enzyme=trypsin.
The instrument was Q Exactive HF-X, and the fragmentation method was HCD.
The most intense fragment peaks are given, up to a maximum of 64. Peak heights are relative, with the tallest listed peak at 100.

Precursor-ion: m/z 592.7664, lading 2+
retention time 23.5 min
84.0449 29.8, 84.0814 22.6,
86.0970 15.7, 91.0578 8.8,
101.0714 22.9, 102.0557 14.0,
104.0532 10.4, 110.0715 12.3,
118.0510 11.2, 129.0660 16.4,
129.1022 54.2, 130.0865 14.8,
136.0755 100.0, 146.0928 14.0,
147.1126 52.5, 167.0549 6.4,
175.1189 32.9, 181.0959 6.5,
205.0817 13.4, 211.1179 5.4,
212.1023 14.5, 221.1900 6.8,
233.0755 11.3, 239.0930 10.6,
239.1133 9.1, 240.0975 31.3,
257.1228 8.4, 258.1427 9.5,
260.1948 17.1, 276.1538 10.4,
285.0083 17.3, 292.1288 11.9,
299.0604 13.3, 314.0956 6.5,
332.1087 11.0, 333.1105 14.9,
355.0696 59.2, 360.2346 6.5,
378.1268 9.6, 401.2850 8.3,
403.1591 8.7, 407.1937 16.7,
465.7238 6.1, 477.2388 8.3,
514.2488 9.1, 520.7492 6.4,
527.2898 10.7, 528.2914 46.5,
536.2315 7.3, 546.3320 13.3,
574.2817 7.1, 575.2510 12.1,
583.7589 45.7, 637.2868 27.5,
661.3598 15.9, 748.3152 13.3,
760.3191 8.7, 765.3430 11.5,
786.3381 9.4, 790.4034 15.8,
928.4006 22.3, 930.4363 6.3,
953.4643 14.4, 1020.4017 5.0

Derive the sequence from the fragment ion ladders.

Precursor: m/z 592.7664; charge: 2+; neutral mass: 1183.518 Da.

y series, C-terminal residue first, counted from water plus a proton (19.018):
y1 147.1126: +128.0948 = K
y2 276.1538: +129.0412 = E
y3 407.1937: +131.0399 = M
y4 536.2315: +129.0378 = E
y5 637.2868: +101.0553 = T
y6 765.3430: +128.0562 = Q
y7 928.4006: +163.0576 = Y
Step from the last y ion to MH+: 256.12 = a mass that would fit Q + Q

Reading, N- to C-terminus: {256.12}YQTEMEK (unresolved stretches are given as masses).

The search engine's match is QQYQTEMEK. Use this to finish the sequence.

Gap 256.12 -> QQ (256.117)
Total: 1183.518 Da calculated, 1183.518 Da from the precursor.

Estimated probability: 0.99
Fragment assignments: Imm-E-18 = 84.0449, Imm-K-17 = 84.0814, a1 = 101.0714, Imm-E = 102.0557, Imm-M = 104.0532, y1-18 = 129.1022, y1-17 = 130.0865, Imm-Y = 136.0755, y1 = 147.1126, b2-18 = 239.1133, b2-17 = 240.0975, b2 = 257.1228, y2-18 = 258.1427, y2 = 276.1538, b3-17 = 403.1591, y3 = 407.1937, y4 = 536.2315, precursor-18^2 = 583.7589, y5 = 637.2868, y6-17 = 748.3152, b6-18 = 760.3191, y6 = 765.3430, y7 = 928.4006, b8-18 = 1020.4017